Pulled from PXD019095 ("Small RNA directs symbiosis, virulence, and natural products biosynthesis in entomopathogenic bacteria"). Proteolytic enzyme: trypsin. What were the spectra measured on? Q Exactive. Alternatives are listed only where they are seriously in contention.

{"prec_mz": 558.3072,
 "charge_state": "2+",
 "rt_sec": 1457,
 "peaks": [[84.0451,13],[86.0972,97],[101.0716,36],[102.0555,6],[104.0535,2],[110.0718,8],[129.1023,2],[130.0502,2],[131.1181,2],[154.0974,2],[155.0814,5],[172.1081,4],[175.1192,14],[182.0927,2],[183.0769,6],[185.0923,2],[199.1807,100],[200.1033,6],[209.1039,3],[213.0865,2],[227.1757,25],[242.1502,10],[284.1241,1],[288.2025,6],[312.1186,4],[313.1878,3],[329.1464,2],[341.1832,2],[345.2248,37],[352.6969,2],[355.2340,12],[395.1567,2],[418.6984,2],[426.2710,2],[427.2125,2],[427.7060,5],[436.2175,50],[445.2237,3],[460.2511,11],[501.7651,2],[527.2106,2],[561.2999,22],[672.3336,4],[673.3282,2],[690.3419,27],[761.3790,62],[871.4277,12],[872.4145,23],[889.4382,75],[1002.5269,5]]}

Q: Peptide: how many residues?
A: The peptide is 10 residues long.

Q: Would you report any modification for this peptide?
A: No modifications to list.

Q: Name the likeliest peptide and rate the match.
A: LIQAETDGLR, probability 0.99

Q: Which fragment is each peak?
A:
175.1192,y1
288.2025,y2
345.2248,y3
460.2511,y4
561.2999,y5
690.3419,y6
761.3790,y7
889.4382,y8
445.2237,y8++
1002.5269,y9
501.7651,y9++
227.1757,b2
355.2340,b3
426.2710,b4
672.3336,y6-H2O
871.4277,y8-H2O
872.4145,y8-NH3
436.2175,y8-H2O++
199.1807,a2
172.1081,internal QA-CO
200.1033,internal QA
242.1502,internal IQ
313.1878,internal IQA
329.1464,internal QAE
84.0451,imm. E-H2O
86.0972,imm. L/I
101.0716,imm. Q
102.0555,imm. E
673.3282,y6-H2O iso1

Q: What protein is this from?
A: Uncharacterized protein (GPY51_18695, A0A6L9JNE2), residues 12 to 21.

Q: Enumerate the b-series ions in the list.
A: b2, b3 and b4.

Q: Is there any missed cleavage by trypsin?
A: Zero missed sites.

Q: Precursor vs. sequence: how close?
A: theoretical_mz=558.3064; error=+1.4 ppm.